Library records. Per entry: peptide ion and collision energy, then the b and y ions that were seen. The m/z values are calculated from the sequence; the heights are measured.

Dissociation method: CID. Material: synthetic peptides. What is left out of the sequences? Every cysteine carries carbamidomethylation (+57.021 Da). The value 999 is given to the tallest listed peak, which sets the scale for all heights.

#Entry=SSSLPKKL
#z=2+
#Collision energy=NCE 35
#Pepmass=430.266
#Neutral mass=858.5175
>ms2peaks
    132.102 ... 120 y(1)
    175.071 ... 210 b(2)
    243.176 ... 100 y(4)(2+)
    260.197 ... 220 y(2)
    262.103 ... 110 b(3)
    299.718 ... 40 y(5)(2+)
    343.234 ... 529 y(6)(2+)
    364.719 ... 350 b(7)(2+)
    375.187 ... 140 b(4)
    386.750 ... 330 y(7)(2+)
    388.292 ... 60 y(3)
    472.240 ... 30 b(5)
    485.345 ... 999 y(4)
    598.429 ... 220 y(5)
    600.335 ... 90 b(6)
    685.461 ... 480 y(6)
    728.430 ... 490 b(7)
    772.493 ... 20 y(7)
END

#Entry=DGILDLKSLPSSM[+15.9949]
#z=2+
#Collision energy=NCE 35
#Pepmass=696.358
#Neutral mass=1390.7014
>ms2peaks
    253.085 ... 40 y(2)
    286.140 ... 60 b(3)
    340.117 ... 30 y(3)
    399.224 ... 30 b(4)
    437.170 ... 829 y(4)
    478.277 ... 10 b(9)(2+)
    497.250 ... 10 y(9)(2+)
    514.251 ... 50 b(5)
    550.254 ... 120 y(5)
    553.792 ... 60 y(10)(2+)
    610.334 ... 40 y(11)(2+)
    613.835 ... 40 b(12)(2+)
    627.335 ... 130 b(6)
    637.286 ... 160 y(6)
    638.844 ... 90 y(12)(2+)
    755.430 ... 70 b(7)
    765.381 ... 110 y(7)
    842.462 ... 140 b(8)
    878.465 ... 80 y(8)
    955.546 ... 999 b(9)
    993.492 ... 140 y(9)
    1052.599 ... 30 b(10)
    1106.576 ... 120 y(10)
    1139.631 ... 30 b(11)
    1226.663 ... 50 b(12)
END

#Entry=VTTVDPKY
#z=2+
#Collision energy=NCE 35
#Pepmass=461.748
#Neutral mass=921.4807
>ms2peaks
    182.081 ... 50 y(1)
    201.123 ... 160 b(2)
    310.176 ... 20 y(2)
    361.690 ... 999 y(6)(2+)
    371.211 ... 20 b(7)(2+)
    613.319 ... 10 b(6)
    722.372 ... 529 y(6)
    741.414 ... 40 b(7)
END

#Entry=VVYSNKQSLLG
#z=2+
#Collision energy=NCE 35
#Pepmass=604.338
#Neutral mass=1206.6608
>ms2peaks
    189.123 ... 110 y(2)
    199.144 ... 80 b(2)
    302.207 ... 20 y(3)
    362.207 ... 90 b(3)
    389.239 ... 30 y(4)
    449.239 ... 30 b(4)
    453.738 ... 30 b(8)(2+)
    505.269 ... 509 y(9)(2+)
    510.280 ... 400 b(9)(2+)
    517.298 ... 180 y(5)
    554.803 ... 40 y(10)(2+)
    563.282 ... 40 b(5)
    566.822 ... 999 b(10)(2+)
    645.393 ... 50 y(6)
    691.377 ... 20 b(6)
    759.436 ... 50 y(7)
    819.436 ... 60 b(7)
    846.468 ... 130 y(8)
    906.468 ... 60 b(8)
    1009.531 ... 270 y(9)
    1019.552 ... 480 b(9)
END

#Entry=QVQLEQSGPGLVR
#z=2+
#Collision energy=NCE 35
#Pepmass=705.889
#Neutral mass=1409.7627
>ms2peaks
    228.134 ... 83 b(2)
    274.187 ... 291 y(2)
    356.193 ... 125 b(3)
    387.271 ... 83 y(3)
    469.277 ... 83 b(4)
    541.346 ... 666 y(5)
    592.325 ... 333 y(11)(2+)
    598.320 ... 999 b(5)
    641.859 ... 42 y(12)(2+)
    685.399 ... 749 y(7)
    726.378 ... 83 b(6)
    813.410 ... 958 b(7)
    870.432 ... 166 b(8)
    942.500 ... 749 y(9)
    1024.506 ... 42 b(10)
    1055.584 ... 375 y(10)
    1137.590 ... 166 b(11)
    1183.643 ... 416 y(11)
    1236.658 ... 125 b(12)
END

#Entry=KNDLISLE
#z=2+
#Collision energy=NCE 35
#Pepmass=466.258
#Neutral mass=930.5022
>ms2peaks
    148.060 ... 200 y(1)
    243.145 ... 20 b(2)
    261.145 ... 150 y(2)
    348.177 ... 609 y(3)
    358.172 ... 10 b(3)
    392.732 ... 40 b(7)(2+)
    471.256 ... 20 b(4)
    574.345 ... 10 y(5)
    584.340 ... 999 b(5)
    671.372 ... 200 b(6)
    784.456 ... 500 b(7)
END

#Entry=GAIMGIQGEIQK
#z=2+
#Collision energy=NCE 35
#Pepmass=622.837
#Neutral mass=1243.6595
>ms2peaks
    242.150 ... 240 b(3)
    275.171 ... 100 y(2)
    373.190 ... 170 b(4)
    388.255 ... 260 y(3)
    430.212 ... 170 b(5)
    502.266 ... 509 y(9)(2+)
    517.298 ... 210 y(4)
    543.296 ... 579 b(6)
    558.808 ... 390 y(10)(2+)
    574.320 ... 949 y(5)
    594.326 ... 30 y(11)(2+)
    671.354 ... 549 b(7)
    702.378 ... 729 y(6)
    728.376 ... 180 b(8)
    815.462 ... 240 y(7)
    857.419 ... 250 b(9)
    872.484 ... 999 y(8)
    970.503 ... 230 b(10)
    1003.524 ... 350 y(9)
    1098.561 ... 350 b(11)
END

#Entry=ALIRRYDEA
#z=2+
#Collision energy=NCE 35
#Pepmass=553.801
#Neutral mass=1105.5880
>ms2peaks
    305.711 ... 20 b(5)(2+)
    387.243 ... 10 b(6)(2+)
    444.756 ... 999 b(7)(2+)
    454.314 ... 20 b(4)
    509.277 ... 100 b(8)(2+)
    518.283 ... 440 y(8)(2+)
    653.289 ... 10 y(5)
END

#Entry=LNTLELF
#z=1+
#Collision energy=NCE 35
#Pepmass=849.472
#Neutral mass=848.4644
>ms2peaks
    329.182 ... 40 b(3)
    408.213 ... 20 y(3)
    442.266 ... 70 b(4)
    521.297 ... 20 y(4)
    571.309 ... 450 b(5)
    622.345 ... 110 y(5)
    684.393 ... 999 b(6)
END